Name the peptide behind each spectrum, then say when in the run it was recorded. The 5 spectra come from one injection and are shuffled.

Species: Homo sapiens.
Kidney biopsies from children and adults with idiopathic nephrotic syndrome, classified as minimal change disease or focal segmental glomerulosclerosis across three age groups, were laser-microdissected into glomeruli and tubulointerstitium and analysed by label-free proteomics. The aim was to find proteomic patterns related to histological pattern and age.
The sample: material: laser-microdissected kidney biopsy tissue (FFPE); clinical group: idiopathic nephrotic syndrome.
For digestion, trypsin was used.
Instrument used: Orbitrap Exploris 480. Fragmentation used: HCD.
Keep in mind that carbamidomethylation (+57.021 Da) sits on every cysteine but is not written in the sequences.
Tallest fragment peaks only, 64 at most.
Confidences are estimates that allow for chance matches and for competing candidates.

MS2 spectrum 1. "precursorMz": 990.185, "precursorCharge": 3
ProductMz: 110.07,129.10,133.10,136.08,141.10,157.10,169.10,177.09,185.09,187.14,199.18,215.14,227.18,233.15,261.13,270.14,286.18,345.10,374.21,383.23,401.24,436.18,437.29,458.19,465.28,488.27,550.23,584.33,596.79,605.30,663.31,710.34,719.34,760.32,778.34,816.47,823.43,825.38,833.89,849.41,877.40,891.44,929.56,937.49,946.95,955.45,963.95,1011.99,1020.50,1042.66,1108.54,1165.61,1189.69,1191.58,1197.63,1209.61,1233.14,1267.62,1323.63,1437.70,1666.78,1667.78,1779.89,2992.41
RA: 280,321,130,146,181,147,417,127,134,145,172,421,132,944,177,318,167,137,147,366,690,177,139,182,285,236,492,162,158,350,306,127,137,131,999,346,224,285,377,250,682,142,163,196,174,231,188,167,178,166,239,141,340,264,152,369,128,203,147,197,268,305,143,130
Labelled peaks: {"233.15": "y2 +TL", "401.24": "y4 +PA", "488.27": "y5 +S", "816.47": "y8 +KLS", "929.56": "y9 +I", "1042.66": "y10 +L", "1189.69": "y11 +M(ox)", "227.18": "b2 +II", "465.28": "b4 +TH", "823.43": "b7 +PNF", "937.49": "b8 +N", "1108.54": "b10 +GN", "1209.61": "b11 +T", "605.30": "b11^2", "1437.70": "b13 +LD", "1666.78": "b15 +ND", "833.89": "b15^2", "1779.89": "b16 +I", "963.95": "b17^2 +M(ox)", "1020.50": "b18^2 +L", "1197.63": "b21^2 +IKL", "215.14": "y2-H2O", "286.18": "y3-H2O", "383.23": "y4-H2O", "1191.58": "b11-H2O", "596.79": "b11-NH3^2", "710.34": "b13-H2O^2", "825.38": "b15-NH3^2", "955.45": "b17-NH3^2", "1011.99": "b18-NH3^2", "199.18": "a2", "437.29": "a4", "141.10": "int(PA-CO)", "157.10": "int(SP-CO)", "169.10": "int(PA)", "185.09": "int(SP)", "261.13": "int(IM(ox))", "270.14": "int(PAT)", "345.10": "int(DND)", "374.21": "int(IM(ox)L)", "458.19": "int(LDND)", "110.07": "H immonium", "1667.78": "b15 M+1"}
Suggested sequence: IITHPNFNGNTLDNDIM(ox)LIKLSSPATL
Est. probability: 99%
Lower-ranked matches: none close
RT (min): 75.0

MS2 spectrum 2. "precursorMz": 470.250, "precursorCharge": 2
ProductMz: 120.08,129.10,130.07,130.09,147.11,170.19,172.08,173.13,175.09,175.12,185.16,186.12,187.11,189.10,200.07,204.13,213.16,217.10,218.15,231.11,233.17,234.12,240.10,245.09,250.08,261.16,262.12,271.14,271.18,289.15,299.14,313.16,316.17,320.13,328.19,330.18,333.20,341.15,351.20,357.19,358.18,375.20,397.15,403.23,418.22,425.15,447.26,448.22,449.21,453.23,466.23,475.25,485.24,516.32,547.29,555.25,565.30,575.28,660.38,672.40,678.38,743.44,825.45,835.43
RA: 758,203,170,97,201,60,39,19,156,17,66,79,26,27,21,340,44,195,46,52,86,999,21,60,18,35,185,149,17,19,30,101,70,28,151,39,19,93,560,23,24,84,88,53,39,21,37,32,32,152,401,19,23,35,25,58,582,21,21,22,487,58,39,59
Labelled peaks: {"147.11": "y1 +K", "204.13": "y2 +G", "351.20": "y3 +F", "466.23": "y4 +D", "565.30": "y5 +V", "678.38": "y6 +L", "825.45": "y7 +F", "262.12": "b2 +NF", "375.20": "b3 +L", "129.10": "y1-H2O", "130.09": "y1-NH3", "186.12": "y2-H2O", "187.11": "y2-NH3", "333.20": "y3-H2O", "448.22": "y4-H2O", "449.21": "y4-NH3", "547.29": "y5-H2O", "660.38": "y6-H2O", "245.09": "b2-NH3", "357.19": "b3-H2O", "358.18": "b3-NH3", "234.12": "a2", "185.16": "int(LV-CO)", "213.16": "int(LV)", "233.17": "int(FL-CO)", "261.16": "int(FL)", "320.13": "int(DFG)", "328.19": "int(LVD)", "475.25": "int(FLVD)", "120.08": "F immonium"}
Suggested sequence: NFLVDFGK
Est. probability: 99%
Lower-ranked matches: none close
RT (min): 65.0

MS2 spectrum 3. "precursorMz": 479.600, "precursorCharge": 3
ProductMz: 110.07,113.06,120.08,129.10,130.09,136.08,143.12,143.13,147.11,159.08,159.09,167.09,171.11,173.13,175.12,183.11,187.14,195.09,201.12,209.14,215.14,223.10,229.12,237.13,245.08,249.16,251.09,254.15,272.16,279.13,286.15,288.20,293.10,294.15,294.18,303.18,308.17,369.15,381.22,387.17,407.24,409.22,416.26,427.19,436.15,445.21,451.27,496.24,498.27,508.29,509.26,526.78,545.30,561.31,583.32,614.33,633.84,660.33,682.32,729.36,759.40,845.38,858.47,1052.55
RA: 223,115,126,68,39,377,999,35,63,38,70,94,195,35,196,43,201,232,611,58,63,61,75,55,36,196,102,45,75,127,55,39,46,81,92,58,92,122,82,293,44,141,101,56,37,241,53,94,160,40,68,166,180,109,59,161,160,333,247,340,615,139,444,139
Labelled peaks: {"175.12": "y1 +R", "303.18": "y2 +Q", "416.26": "y3 +I", "545.30": "y4 +E", "660.33": "y5 +D", "759.40": "y6 +V", "858.47": "y7 +V", "498.27": "y8^2 +H", "1052.55": "y9 +G", "526.78": "y9^2", "583.32": "y10^2 +L", "633.84": "y11^2 +T", "171.11": "b2 +GL", "272.16": "b3 +T", "286.15": "y2-NH3", "254.15": "b3-H2O", "561.31": "b6-H2O", "143.12": "a2", "167.09": "int(GH-CO)", "187.14": "int(LT-CO)", "195.09": "int(GH)", "209.14": "int(HV-CO)", "215.14": "int(LT)", "237.13": "int(HV)", "245.08": "int(DE)", "294.15": "int(GHV)", "308.17": "int(LGH)", "407.24": "int(LGHV)", "110.07": "H immonium"}
Suggested sequence: GLTLGHVVDEIQR
Est. probability: 99%
Lower-ranked matches: none close
RT (min): 58.3

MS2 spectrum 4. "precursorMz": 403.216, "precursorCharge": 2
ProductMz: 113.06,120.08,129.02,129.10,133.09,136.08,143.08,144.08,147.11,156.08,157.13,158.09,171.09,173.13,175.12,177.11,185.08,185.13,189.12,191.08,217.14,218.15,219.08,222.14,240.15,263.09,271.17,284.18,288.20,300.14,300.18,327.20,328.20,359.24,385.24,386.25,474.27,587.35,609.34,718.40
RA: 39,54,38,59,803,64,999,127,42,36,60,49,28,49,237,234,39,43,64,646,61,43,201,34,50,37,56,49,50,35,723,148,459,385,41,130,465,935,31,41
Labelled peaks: {"175.12": "y1 +R", "288.20": "y2 +I", "359.24": "y3 +A", "474.27": "y4 +D", "587.35": "y5 +L", "718.40": "y6 +M", "219.08": "b2 +SM", "158.09": "y1-NH3", "271.17": "y2-NH3", "191.08": "a2"}
Suggested sequence: SMLDAIR
Est. probability: 99%
Lower-ranked matches: none close
RT (min): 48.2

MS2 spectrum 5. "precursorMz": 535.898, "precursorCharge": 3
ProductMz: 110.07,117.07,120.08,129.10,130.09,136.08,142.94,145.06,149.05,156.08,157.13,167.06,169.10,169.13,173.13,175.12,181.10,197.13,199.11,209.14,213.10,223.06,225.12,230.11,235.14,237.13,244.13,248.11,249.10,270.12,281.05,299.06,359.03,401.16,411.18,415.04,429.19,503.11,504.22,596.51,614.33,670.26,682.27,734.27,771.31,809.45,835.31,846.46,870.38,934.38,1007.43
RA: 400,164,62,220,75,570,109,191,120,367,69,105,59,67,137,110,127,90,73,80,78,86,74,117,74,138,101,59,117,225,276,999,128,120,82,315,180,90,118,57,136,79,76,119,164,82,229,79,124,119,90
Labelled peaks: {"156.08": "y1 +H", "213.10": "y2 +G", "270.12": "y3 +G", "401.16": "y4 +M", "734.27": "y7 +GEM(ox)", "835.31": "y8 +T", "934.38": "y9 +V", "145.06": "b2 +SG", "244.13": "b3 +V", "670.26": "y7-CH4SO", "771.31": "y8-CH4SO", "870.38": "y9-CH4SO", "117.07": "a2", "429.19": "int(YQH)", "110.07": "H immonium", "136.08": "Y immonium"}
Suggested sequence: SGVYQHVTGEM(ox)MGGH
Est. probability: 95%
Lower-ranked matches: none close
RT (min): 32.5